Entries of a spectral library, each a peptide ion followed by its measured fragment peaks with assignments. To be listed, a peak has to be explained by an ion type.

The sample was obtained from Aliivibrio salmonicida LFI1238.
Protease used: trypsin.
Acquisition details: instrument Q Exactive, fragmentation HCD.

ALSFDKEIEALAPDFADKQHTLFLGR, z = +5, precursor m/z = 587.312
207.113 : 22 "SF-CO internal"
213.087 : 48 "PD internal"
215.114 : 3 "y2-NH3"
215.139 : 8 "TL internal"
232.140 : 17 "y2"
235.107 : 16 "SF internal"
243.134 : 6 "EI internal"
244.129 : 13 "DK internal"
254.150 : 3 "b3-H2O"
263.103 : 5 "FD internal"
272.160 : 6 "b3"
284.124 : 7 "APD internal"
296.160 : 8 "IEA-H2O internal"
314.171 : 9 "IEA internal"
315.167 : 3 "ADK internal"
334.139 : 6 "DFA internal"
345.224 : 18 "y3"
350.132 : 5 "SFD internal"
360.155 : 19 "PDF internal"
413.240 : 5 "y7-H2O++"
422.246 : 5 "y7++"
431.193 : 10 "APDF internal"
477.270 : 5 "y8-H2O++"
478.229 : 5 "SFDK internal"
478.262 : 5 "y12+++"
478.596 : 5 "y12+++ isotope"
492.293 : 40 "y4"
541.316 : 5 "y9-H2O++"
546.219 : 20 "PDFAD internal"
548.955 : 59 "y14+++"
550.324 : 14 "y9++"
572.633 : 12 "y15+++"
572.968 : 15 "y15+++ isotope"
598.834 : 4 "y10-H2O++"
605.376 : 34 "y5"
607.836 : 12 "y10++"
634.350 : 6 "y11-H2O++"
643.354 : 14 "y11++"
674.312 : 7 "PDFADK internal"
706.424 : 34 "y6"
707.883 : 9 "y12-H2O++"
716.888 : 46 "y12++"
765.396 : 11 "y13-H2O++"
773.382 : 8 "b7-H2O"
774.400 : 36 "y13++"
791.393 : 22 "b7"
813.922 : 17 "y14-H2O++"
822.928 : 100 "y14++"
825.475 : 6 "y7-H2O"
843.482 : 46 "y7"
849.941 : 4 "y15-NH3++"
858.446 : 21 "y15++"
904.484 : 6 "b8"
953.533 : 4 "y8-H2O"
954.521 : 8 "y8-NH3"
971.542 : 27 "y8"
1015.512 : 4 "b9-H2O"
1033.519 : 16 "b9"
1099.636 : 17 "y9"
1104.555 : 8 "b10"
1214.663 : 12 "y10"
1285.703 : 7 "y11"
P(correct): 99%

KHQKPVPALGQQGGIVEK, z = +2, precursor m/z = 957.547
147.113 : 11 "y1"
169.097 : 3 "PA internal"
186.087 : 2 "GQ internal"
228.134 : 3 "GGI internal"
248.150 : 9 "b2-H2O"
249.134 : 7 "b2-NH3"
257.160 : 18 "QK internal"
258.145 : 11 "y2-H2O"
266.124 : 49 "HQ internal"
266.160 : 35 "b2"
276.155 : 12 "y2"
282.180 : 5 "PAL internal"
375.223 : 23 "y3"
376.208 : 30 "b3-H2O"
377.192 : 28 "b3-NH3"
394.219 : 66 "b3"
453.282 : 2 "QKPV internal"
488.309 : 2 "y4"
505.289 : 2 "b4-NH3"
522.314 : 37 "b4"
545.330 : 9 "y5"
595.319 : 3 "PALGQQ internal"
598.836 : 3 "y12++"
602.350 : 15 "y6"
690.439 : 3 "a6"
713.384 : 3 "y7-NH3"
713.899 : 10 "b14++"
718.435 : 33 "b6"
730.408 : 6 "y7"
760.936 : 3 "y15++"
761.442 : 3 "b15-H2O++"
770.440 : 18 "b15++"
811.461 : 6 "b16-NH3++"
815.966 : 5 "y16-H2O++"
816.458 : 16 "y16-NH3++"
819.976 : 15 "b16++"
820.476 : 19 "b16++ isotope"
824.967 : 3 "y16++"
825.471 : 3 "y16++ isotope"
841.441 : 6 "y8-NH3"
875.990 : 3 "b17-NH3++"
876.486 : 6 "b17-NH3++ isotope"
884.497 : 26 "b17++"
886.527 : 3 "b8"
893.501 : 31 "y17++"
915.486 : 16 "y9"
948.544 : 7 "prec-H2O++"
949.041 : 27 "prec-NH3++"
999.607 : 9 "b9"
1028.573 : 8 "y10"
1056.628 : 3 "b10"
1178.658 : 3 "y12-H2O"
1179.639 : 3 "y12-NH3"
1184.683 : 6 "b11"
1196.663 : 62 "y12"
1295.725 : 5 "y13"
1312.752 : 3 "b12"
1374.778 : 2 "y14-H2O"
1375.774 : 3 "y14-H2O isotope"
1392.784 : 100 "y14"
1520.881 : 22 "y15"
1539.867 : 7 "b15"
1540.878 : 8 "b15 isotope"
1631.909 : 16 "y16-NH3"
P(correct): 99%

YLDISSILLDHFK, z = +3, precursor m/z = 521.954
110.072 : 11 "Imm-H"
120.081 : 19 "Imm-F"
129.102 : 14 "y1-H2O"
130.086 : 6 "y1-NH3"
136.076 : 100 "Imm-Y"
147.113 : 8 "y1"
173.129 : 7 "IS-CO internal"
175.072 : 2 "SS internal"
183.113 : 5 "IS-H2O internal"
199.181 : 5 "IL-CO internal"
201.124 : 53 "IS internal"
225.099 : 1 "DH-CO internal"
227.176 : 2 "IL internal"
229.118 : 19 "LD internal"
249.160 : 43 "a2"
253.093 : 5 "DH internal"
257.140 : 2 "HF-CO internal"
270.145 : 7 "ISS-H2O internal"
277.155 : 8 "b2"
285.135 : 8 "HF internal"
288.156 : 4 "ISS internal"
294.181 : 8 "y2"
296.197 : 2 "SIL-H2O internal"
298.140 : 5 "DIS-H2O internal"
314.208 : 2 "SIL internal"
316.150 : 4 "DIS internal"
342.203 : 3 "LDI internal"
366.178 : 8 "LDH internal"
392.182 : 10 "b3"
400.161 : 4 "DHF internal"
401.240 : 2 "ISSI internal"
403.183 : 2 "DISS internal"
431.240 : 14 "y3"
479.262 : 3 "LLDH internal"
513.247 : 2 "LDHF internal"
528.261 : 2 "y4-H2O"
530.298 : 3 "y9++"
546.265 : 10 "y4"
641.341 : 1 "y5-H2O"
659.351 : 14 "y5"
772.434 : 21 "y6"
885.524 : 4 "y7"
972.552 : 7 "y8"
1059.583 : 12 "y9"
P(correct): 99%

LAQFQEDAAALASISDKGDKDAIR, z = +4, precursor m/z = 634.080
175.119 : 22 "y1"
183.113 : 5 "SI-H2O internal"
185.129 : 32 "b2"
187.071 : 6 "DA internal"
200.103 : 11 "AQ internal"
201.123 : 29 "SI internal"
245.077 : 6 "ED internal"
248.139 : 7 "QF-CO internal"
254.150 : 9 "LAS-H2O internal"
258.108 : 9 "QE internal"
272.160 : 6 "LAS internal"
276.134 : 19 "QF internal"
313.187 : 22 "b3"
359.240 : 39 "y3"
373.135 : 5 "QED internal"
451.757 : 25 "y8++"
459.244 : 5 "y13+++"
460.255 : 8 "b4"
474.267 : 10 "y4"
509.271 : 5 "y9++"
520.204 : 6 "FQED internal"
552.786 : 44 "y10++"
588.313 : 5 "b5"
602.363 : 28 "y5"
609.328 : 20 "y11++"
643.842 : 6 "y12-H2O++"
652.844 : 72 "y12++"
679.356 : 12 "y13-H2O++"
688.362 : 100 "y13++"
744.904 : 46 "y14++"
774.413 : 38 "y7"
780.422 : 36 "y15++"
815.942 : 22 "y16++"
832.383 : 13 "b7"
851.461 : 13 "y17++"
903.422 : 15 "b8"
973.496 : 21 "y19++"
1017.539 : 10 "y9"
1029.011 : 5 "y20-NH3++"
1029.518 : 7 "y20-NH3++ isotope"
1037.524 : 5 "y20++"
1045.496 : 11 "b10"
1104.565 : 33 "y10"
1111.058 : 5 "y21++"
1217.653 : 6 "y11"
1304.685 : 8 "y12"
1375.722 : 7 "y13"
P(correct): 99%